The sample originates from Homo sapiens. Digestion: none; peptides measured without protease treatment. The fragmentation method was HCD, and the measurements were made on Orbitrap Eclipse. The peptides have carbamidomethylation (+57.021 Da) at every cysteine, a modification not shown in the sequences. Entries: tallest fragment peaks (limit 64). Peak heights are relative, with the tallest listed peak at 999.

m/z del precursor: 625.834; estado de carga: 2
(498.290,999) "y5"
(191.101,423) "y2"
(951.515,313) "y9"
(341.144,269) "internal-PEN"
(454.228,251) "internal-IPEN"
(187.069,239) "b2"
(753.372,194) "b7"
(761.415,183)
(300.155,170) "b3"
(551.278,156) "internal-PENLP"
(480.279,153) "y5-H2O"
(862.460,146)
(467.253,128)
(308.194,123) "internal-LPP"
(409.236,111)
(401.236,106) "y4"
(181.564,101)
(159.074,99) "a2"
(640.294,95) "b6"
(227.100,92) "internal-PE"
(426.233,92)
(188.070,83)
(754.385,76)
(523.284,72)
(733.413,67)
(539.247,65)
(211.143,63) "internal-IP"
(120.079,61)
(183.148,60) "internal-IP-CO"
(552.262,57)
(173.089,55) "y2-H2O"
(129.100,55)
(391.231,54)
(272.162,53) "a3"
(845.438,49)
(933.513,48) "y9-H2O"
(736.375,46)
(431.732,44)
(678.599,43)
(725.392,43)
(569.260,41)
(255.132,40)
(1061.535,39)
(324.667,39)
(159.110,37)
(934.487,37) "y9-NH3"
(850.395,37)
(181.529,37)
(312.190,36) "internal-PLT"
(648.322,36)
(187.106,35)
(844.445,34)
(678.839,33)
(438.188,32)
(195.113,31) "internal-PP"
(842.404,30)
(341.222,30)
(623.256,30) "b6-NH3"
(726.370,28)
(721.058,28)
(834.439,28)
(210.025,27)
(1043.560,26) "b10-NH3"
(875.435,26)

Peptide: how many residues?
Its length is 12 residues.

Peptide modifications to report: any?
No modification to report.

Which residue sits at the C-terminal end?
Alanine (A)

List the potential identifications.
DAIPENLPPLTA
Match confidence: very high

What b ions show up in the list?
b2, b3, b6 and b7.

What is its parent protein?
Albumin (ALB, P02769, Bos taurus), residues 319 to 330.